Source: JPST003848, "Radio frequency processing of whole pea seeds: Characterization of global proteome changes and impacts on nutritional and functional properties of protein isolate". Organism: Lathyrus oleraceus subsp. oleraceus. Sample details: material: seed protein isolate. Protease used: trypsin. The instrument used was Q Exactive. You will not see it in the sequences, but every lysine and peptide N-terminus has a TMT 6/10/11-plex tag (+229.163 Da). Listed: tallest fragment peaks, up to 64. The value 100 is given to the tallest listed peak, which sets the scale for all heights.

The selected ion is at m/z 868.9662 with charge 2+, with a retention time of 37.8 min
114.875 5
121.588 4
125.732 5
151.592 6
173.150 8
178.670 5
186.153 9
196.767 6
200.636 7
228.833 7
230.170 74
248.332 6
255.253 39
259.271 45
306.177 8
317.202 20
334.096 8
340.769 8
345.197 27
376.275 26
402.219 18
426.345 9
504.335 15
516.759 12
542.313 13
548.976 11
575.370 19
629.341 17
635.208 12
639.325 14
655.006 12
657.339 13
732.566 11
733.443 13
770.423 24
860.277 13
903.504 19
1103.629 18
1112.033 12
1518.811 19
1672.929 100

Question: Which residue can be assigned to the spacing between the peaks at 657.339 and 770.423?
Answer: gap=113.084; residue=leucine or isoleucine (L/I); residue mass=113.084

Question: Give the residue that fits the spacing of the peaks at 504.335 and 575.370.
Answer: The step is 71.035; alanine (A) has residue mass 71.037 and matches it.

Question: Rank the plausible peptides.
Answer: DGPASLM[Oxidation]SSAAQK
Chance of being right: 99%
Alternatives: none found

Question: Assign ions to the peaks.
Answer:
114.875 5 ?
121.588 4 ?
125.732 5 ?
151.592 6 ?
173.150 8 ?
178.670 5 ?
186.153 9 ?
196.767 6 ?
200.636 7 ?
228.833 7 ?
230.170 74 tag ion
248.332 6 ?
255.253 39 ?
259.271 45 ?
306.177 8 ?
317.202 20 a1
334.096 8 ?
340.769 8 ?
345.197 27 b1
376.275 26 y1
402.219 18 b2
426.345 9 ?
504.335 15 y2
516.759 12 ?
542.313 13 ?
548.976 11 ?
575.370 19 y3
629.341 17 a5
635.208 12 ?
639.325 14 b5-H2O
655.006 12 ?
657.339 13 b5
732.566 11 ?
733.443 13 y5
770.423 24 b6
860.277 13 ?
903.504 19 y7-CH4SO
1103.629 18 y9-CH4SO
1112.033 12 ?
1518.811 19 ?
1672.929 100 ?